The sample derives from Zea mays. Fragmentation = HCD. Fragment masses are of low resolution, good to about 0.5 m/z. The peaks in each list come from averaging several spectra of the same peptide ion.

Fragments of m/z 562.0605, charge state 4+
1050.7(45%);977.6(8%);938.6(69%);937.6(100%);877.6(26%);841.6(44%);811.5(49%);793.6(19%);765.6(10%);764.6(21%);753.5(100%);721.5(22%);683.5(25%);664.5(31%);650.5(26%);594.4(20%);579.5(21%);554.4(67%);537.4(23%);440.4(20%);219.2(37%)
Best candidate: FAATHVALQQQLIAAQHELR (prob. 0.90)
Mods: none
Calculated mass: 2244.2127 Da
Intensity explained: 65%
Peak identities: 219.2 b2 | 537.4 y4-NH3 | 554.4 y4 | 753.5 y6 | 793.6 b8-H2O | 811.5 b8 | 937.6 y8 | 938.6 y8 13C | 1050.7 y9